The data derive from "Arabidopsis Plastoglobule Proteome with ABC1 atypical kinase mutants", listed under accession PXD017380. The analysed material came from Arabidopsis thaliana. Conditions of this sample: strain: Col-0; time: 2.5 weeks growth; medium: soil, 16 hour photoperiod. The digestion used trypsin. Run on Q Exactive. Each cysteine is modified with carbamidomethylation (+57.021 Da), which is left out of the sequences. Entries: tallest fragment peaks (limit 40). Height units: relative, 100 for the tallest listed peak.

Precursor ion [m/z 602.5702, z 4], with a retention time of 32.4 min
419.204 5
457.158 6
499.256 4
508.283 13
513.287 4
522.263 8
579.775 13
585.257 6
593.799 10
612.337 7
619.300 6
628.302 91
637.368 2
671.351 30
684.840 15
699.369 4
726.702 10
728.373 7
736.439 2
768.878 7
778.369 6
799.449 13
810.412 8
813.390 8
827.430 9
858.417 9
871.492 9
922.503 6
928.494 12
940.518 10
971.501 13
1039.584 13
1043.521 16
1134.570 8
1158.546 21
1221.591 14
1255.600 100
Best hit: VLQSLKDSPAIPDDEKYSFVR
Match confidence: 90%
PTMs: none; Elemental formula: C108H171N27O35; Matched intensity: 72%; Backbone bonds with an ion: 9 of 20
Identified fragments: 1255.600 y10 | 628.302 y10 2+ | 671.351 y5 | 1158.546 y9 | 1043.521 y8 | 684.840 y11 2+ | 799.449 y6 | 508.283 y4 | 1039.584 b10 | 579.775 y9 2+ | 928.494 y7 | 871.492 b8 | 522.263 y8 2+ | 619.300 y10-H2O 2+ | 585.257 int. PDDEK | 457.158 int. PDDE | 419.204 y10 3+